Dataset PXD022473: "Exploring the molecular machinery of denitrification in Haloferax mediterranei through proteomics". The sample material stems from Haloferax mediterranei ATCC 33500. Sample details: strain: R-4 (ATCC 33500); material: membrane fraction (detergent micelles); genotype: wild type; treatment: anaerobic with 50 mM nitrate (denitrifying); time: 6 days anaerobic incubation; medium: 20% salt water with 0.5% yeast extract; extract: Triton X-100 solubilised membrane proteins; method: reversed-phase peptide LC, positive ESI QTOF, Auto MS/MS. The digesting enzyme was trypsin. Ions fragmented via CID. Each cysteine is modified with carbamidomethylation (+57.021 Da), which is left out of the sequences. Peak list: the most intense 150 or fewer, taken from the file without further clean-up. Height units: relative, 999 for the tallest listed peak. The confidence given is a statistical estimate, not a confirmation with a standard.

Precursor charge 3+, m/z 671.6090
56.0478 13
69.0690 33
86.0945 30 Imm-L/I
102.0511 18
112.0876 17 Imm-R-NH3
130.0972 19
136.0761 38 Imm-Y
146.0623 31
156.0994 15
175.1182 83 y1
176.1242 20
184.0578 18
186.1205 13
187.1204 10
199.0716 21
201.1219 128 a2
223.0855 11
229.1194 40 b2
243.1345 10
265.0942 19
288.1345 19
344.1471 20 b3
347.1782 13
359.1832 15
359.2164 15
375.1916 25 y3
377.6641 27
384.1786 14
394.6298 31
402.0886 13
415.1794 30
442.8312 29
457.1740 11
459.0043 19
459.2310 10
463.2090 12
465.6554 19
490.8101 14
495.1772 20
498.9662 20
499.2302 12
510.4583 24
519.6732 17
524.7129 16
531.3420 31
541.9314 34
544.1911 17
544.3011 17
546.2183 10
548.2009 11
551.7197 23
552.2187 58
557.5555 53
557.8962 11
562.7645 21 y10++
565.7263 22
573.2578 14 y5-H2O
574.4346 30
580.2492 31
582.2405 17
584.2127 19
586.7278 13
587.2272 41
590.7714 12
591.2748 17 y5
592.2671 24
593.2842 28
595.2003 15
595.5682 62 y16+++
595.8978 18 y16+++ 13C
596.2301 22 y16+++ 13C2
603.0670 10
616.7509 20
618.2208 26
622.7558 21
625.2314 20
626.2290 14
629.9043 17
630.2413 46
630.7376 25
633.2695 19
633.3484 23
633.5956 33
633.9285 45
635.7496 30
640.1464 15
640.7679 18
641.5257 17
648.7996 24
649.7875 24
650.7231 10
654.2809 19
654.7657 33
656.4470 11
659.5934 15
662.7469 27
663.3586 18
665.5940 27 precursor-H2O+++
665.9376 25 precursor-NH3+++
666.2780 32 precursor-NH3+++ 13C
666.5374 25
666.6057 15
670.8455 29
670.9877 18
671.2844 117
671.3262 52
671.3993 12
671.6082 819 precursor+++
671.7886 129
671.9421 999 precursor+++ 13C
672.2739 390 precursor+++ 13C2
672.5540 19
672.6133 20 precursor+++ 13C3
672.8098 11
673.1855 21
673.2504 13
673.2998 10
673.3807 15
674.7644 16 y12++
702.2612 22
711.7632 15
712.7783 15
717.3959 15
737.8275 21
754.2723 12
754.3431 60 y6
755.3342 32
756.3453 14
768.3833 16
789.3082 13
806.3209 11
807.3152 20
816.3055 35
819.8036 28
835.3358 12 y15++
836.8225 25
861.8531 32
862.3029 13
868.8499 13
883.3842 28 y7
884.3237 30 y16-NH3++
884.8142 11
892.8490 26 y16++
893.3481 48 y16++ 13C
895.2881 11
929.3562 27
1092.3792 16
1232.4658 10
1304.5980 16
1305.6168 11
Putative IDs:
* DLDGTYEGGAIEYSEAER, carrying a calcium ion in place of two protons (+37.947 Da) at an undetermined site (prob. 90%)
Protein match: Cytochrome B (norB, I3R6L7)